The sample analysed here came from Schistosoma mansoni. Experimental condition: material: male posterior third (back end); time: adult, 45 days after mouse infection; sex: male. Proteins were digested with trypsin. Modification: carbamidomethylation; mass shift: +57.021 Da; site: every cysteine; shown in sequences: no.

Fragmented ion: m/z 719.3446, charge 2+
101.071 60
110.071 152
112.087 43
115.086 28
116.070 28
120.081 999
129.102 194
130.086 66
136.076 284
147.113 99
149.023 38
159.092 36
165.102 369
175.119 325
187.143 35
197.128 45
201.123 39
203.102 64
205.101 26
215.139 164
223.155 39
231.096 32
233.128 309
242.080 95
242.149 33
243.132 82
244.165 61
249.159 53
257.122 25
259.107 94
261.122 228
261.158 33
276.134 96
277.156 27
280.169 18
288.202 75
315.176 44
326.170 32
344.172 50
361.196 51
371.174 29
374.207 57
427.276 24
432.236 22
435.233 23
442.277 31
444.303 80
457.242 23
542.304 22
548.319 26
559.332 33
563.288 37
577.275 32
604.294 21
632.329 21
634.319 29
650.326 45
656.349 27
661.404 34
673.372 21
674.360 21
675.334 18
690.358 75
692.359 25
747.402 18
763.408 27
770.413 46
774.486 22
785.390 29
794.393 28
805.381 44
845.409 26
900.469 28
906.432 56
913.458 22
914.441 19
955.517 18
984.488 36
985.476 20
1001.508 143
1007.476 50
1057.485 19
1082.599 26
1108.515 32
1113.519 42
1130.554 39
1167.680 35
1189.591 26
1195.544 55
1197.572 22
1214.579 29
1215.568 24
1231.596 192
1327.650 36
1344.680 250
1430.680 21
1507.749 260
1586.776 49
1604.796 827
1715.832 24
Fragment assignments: 112.087 [imm. R-NH3], 159.092 [imm. W], 175.119 [y1], 215.139 [a2], 243.132 [b2], 344.172 [y2-NH3], 361.196 [y2], 577.275 [y4], 690.358 [y5], 805.381 [y6], 906.432 [y7], 1007.476 [y8], 1108.515 [y9], 1195.544 [y10]
Suggested sequence: IESTTTDLSEWR (prob. 90%)
Chemical formula: C61H96N16O24
Cleavages seen: 9 of 11
Precursor neutral mass: 1436.675 Da
Order taken from the database: I1-E2, S9-E10